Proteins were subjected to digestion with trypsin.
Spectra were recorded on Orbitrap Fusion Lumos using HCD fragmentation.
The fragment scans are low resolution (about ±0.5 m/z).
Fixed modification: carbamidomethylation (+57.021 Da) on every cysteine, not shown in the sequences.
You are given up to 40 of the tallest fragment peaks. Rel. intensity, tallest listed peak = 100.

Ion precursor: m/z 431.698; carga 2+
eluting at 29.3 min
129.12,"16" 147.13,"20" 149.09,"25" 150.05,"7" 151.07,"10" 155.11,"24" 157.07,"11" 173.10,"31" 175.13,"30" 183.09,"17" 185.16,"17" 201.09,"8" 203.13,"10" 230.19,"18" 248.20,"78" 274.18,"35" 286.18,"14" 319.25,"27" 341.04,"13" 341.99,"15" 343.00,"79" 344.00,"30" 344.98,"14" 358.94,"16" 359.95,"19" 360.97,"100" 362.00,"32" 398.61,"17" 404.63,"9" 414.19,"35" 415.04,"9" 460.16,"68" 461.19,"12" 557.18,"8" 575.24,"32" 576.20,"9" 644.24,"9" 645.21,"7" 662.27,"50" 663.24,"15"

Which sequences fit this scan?
1) EASDGEVR (prob. 99%)

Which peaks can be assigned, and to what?
y1 +R at 175.13, y2 +V at 274.18, y5 +DGE at 575.24, y6 +S at 662.27, b2 +EA at 201.09, y1-H2O at 157.07, y5-H2O at 557.18, y6-H2O at 644.24, b2-H2O at 183.09, a2 at 173.10, y4 or b5 at 460.16, y5 13C at 576.20, y6 13C at 663.24